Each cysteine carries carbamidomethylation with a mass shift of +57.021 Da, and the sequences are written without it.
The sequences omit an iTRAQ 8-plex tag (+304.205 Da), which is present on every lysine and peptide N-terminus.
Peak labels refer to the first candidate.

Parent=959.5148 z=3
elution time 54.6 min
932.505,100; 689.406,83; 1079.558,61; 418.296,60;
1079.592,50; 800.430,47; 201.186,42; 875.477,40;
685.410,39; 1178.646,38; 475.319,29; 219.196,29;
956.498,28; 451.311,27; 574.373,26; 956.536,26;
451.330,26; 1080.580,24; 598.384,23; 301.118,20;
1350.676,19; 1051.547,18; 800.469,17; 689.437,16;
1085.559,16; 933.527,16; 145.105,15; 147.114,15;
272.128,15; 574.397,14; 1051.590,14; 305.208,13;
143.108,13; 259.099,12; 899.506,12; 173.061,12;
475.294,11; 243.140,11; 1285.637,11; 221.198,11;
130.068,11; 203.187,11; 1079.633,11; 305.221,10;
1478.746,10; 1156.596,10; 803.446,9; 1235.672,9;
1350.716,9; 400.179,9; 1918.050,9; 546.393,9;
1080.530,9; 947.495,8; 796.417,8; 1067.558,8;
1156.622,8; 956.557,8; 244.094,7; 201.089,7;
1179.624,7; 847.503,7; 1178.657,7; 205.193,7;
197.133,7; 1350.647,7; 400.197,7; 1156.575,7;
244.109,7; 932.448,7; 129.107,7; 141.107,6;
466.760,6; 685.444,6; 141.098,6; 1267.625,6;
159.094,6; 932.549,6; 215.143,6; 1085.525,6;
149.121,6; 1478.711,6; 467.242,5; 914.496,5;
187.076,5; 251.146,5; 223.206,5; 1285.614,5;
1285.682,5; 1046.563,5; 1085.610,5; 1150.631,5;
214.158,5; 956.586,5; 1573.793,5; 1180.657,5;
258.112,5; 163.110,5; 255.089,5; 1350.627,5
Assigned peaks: 451.31 y1+ +K | 598.38 y2+ +F | 685.41 y3+ +S | 800.43 y4+ +D | 899.51 y5+ +V | 956.54 y6+ +G | 1085.56 y7+ +E | 1156.62 y8+ +A | 1285.64 y9+ +E | 418.30 b1+ +L | 475.32 b2+ +G | 574.40 b3+ +V | 689.41 b4+ +D | 875.48 b5+ +W | 932.51 b6+ +G | 1079.59 b7+ +F | 1178.65 b8+ +V | 1235.67 b9+ +G | 1350.72 b10+ +D | 1478.75 b11+ +Q | 1067.56 y7-H2O+ | 1267.63 y9-H2O+ | 1085.53 y17-H2O++ | 914.50 b6-H2O+ | 1573.79 b12-H2O+ | 546.39 a3+ | 400.18 internal VGDQ | 159.09 immonium W | 305.21 tag ion
Possible sequences:
1. LGVDWGFVGDQLEAEGVDSFK: 99%
PTMs: only the fixed ones | Calculated monoisotopic mass: 2875.4853 Da | Mass error: +12.9 ppm | Matched intensity: 48% | Bonds covered: 20 of 20 | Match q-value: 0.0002 | Observed mass: 2875.523 Da | Stretches of unproven order: none

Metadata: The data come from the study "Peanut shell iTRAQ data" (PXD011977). Sample source (organism): Arachis hypogaea. The peptides result from digestion with trypsin. Instrument for these spectra: TripleTOF 5600.